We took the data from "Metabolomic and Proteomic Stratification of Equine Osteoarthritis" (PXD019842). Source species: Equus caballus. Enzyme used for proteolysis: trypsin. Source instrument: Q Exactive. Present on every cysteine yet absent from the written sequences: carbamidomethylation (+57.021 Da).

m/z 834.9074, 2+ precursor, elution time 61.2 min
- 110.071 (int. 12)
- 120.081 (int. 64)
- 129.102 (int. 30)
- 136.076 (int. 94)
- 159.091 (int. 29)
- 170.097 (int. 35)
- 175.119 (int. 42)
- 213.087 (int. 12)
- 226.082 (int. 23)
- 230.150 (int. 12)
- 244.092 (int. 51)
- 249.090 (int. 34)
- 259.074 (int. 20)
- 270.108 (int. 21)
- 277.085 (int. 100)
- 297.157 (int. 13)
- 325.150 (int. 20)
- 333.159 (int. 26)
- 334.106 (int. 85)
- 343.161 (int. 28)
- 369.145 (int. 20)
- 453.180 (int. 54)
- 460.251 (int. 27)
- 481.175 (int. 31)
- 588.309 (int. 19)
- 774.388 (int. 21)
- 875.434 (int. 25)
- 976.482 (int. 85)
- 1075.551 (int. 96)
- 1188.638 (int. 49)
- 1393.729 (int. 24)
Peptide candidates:
#1 M(+15.99)EGFIVTTWQGEVR	99%
Modified residues: oxidation on M1
Formula: C74H113N19O23S
Error: +1.5 ppm
Cleavages seen: 10 of 13
Protein: Prostaglandin reductase 1 (PTGR1, A0A9L0S2F1)
Protein positions: 267-280
Species: Equus caballus
Measured neutral mass: 1667.800 Da
Order not fixed by the main ion series: M1-E2, G11-V13
Ions assigned:
imm(F): 120.081
imm(W): 159.091
y(1): 175.119
b(2)-CH4SO: 213.087
a(2): 249.090
b(2)-H2O: 259.074
b(3)-CH4SO: 270.108
b(2): 277.085
b(3): 334.106
a(4): 453.180
y(4): 460.251
b(4): 481.175
y(5): 588.309
y(6): 774.388
y(7): 875.434
y(8): 976.482
y(9): 1075.551
y(10): 1188.638